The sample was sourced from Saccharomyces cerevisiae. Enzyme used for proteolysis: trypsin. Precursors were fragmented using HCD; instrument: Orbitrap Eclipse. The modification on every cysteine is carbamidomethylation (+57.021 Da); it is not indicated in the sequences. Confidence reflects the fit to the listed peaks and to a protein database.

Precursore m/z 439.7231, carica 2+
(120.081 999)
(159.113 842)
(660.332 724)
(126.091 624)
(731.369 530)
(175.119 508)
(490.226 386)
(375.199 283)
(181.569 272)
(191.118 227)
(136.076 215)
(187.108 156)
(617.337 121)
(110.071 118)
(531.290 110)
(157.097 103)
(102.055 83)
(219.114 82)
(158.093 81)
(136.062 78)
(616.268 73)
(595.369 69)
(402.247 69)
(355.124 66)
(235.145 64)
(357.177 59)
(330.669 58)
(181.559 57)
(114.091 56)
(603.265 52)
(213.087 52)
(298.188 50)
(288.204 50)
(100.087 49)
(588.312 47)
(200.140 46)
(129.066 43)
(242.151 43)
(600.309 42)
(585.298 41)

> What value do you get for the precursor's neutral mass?
Mass (neutral) 877.432 Da, computed as (m/z − 1.00728) × 2.

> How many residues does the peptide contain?
A total of 7 residues.

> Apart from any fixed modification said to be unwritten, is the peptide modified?
Yes, namely acetylation on K3.

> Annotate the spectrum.
102.055 → Imm-E
120.081 → Imm-F
126.091 → Imm-K(ac)-NH3
158.093 → y1-NH3
175.119 → y1
191.118 → a2
219.114 → b2
242.151 → int. AK(+42.01)
330.669 → y5 2+
357.177 → int. AK(+42.01)D
375.199 → y3
490.226 → y4
660.332 → y5
731.369 → y6

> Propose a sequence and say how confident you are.
FAK(+42.01)DAER - firm, 99%